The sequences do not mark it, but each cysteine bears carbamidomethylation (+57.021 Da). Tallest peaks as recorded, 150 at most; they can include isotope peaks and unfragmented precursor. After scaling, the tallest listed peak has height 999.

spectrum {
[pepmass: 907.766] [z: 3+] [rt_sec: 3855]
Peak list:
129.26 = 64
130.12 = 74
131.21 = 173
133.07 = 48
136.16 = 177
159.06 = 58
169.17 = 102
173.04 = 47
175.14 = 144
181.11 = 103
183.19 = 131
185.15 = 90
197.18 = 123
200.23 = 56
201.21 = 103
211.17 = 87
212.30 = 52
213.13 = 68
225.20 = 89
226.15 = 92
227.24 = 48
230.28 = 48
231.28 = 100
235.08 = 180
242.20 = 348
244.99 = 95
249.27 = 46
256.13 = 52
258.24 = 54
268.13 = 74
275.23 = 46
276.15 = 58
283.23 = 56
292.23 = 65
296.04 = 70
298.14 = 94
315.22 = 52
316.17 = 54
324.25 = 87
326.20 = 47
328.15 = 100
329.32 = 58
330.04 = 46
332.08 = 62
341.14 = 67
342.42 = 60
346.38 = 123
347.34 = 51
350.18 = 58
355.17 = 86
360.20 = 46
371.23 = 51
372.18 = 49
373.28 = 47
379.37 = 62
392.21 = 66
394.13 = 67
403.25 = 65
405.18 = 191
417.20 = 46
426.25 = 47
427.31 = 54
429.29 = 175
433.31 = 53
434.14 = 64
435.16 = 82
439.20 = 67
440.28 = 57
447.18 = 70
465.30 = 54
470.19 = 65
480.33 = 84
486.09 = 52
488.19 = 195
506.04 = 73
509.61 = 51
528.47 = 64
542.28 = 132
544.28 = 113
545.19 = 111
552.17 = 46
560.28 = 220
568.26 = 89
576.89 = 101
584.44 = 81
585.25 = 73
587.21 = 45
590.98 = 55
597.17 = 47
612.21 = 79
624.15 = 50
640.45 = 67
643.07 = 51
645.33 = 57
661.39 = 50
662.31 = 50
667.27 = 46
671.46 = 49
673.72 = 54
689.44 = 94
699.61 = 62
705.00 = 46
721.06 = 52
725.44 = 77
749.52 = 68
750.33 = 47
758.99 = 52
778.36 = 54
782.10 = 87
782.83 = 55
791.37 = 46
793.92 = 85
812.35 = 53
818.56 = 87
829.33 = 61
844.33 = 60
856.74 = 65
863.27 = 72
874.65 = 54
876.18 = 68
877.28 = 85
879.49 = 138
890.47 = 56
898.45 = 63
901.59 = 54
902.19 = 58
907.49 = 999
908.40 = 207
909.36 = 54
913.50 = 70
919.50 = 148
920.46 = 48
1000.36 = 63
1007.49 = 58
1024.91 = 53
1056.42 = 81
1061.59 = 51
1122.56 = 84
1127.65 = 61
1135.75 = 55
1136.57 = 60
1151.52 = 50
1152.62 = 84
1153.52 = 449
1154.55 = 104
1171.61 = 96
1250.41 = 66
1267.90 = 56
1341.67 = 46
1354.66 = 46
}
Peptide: LQYCDETVPVTFDPHTEFLGPQK - 90%
Intensity explained: 17% | Bonds covered: 10 of 22 | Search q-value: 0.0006 | From protein: Frizzled-6 (FZD6, O60353) | Residues: 126-148 | Residues whose order the peaks leave open: L1-Q2, C4-V10, T11-D13, P14-H15, T16-E17, Q22-K23
Peak labels: 275.23 is y2, 372.18 is y3, 429.29 is y4, 542.28 is y5, 689.44 is y6, 919.50 is y8, 1153.52 is y10, 758.99 is y13^2, 242.20 is b2, 405.18 is b3, 130.12 is y1-17, 355.17 is y3-17, 1136.57 is y10-17, 136.16 is immonium Y, 920.46 is y8+i, 1154.55 is y10+i

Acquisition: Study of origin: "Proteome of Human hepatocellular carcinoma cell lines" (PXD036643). The sample is from Homo sapiens. The sample: run type: fraction series; strain: HCCLM3; material: cultured cells; health: hepatocellular carcinoma; medium: DMEM with 10% fetal bovine serum; extract: whole-cell lysate tryptic peptides, high-pH reversed-phase fractionated; fraction: 4. Proteins were digested with trypsin. The instrument in this experiment was Q Exactive HF; ions were fragmented by HCD. Low-resolution MS/MS; allow 0.5 m/z on fragment masses.